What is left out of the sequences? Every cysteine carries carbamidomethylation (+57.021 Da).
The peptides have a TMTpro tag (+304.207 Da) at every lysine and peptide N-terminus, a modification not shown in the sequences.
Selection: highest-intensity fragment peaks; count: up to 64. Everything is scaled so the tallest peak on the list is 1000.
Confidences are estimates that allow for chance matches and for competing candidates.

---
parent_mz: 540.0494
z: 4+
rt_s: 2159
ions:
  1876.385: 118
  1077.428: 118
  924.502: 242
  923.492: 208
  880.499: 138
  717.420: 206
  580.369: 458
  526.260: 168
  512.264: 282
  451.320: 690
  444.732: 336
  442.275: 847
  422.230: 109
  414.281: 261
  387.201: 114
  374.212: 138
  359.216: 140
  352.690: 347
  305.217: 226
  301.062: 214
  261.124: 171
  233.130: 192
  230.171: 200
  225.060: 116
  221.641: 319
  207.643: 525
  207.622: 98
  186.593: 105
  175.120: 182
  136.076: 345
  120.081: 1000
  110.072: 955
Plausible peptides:
1) HFDSPYLLYHEK (0.99)
Elemental formula: C90[13C]14H151N19[15N]4O26
Monoisotopic mass: 2156.1552 Da
Precursor mass error: +6.2 ppm
Matched intensity: 74%
Protein's organism: Mus musculus
Precursor neutral mass: 2156.168 Da
Labelled peaks:
y1 451.320
y2 580.369
y3 717.420
y3++ 359.216
y4 880.499
b1 442.275
b1++ 221.641
b3++ 352.690
b5++ 444.732
b6++ 526.260
b4-H2O++ 387.201
a1 414.281
internal PY-CO 233.130
internal PY 261.124
internal PYL 374.212
immonium H 110.072
immonium F 120.081
immonium Y 136.076
cleaved tag 305.217

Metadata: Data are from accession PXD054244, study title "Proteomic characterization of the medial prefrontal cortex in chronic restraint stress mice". The sample derives from Mus musculus. Recorded for this sample: material: medial prefrontal cortex. Peptides were produced with trypsin as the protease. MS/MS acquired on Orbitrap Fusion Lumos.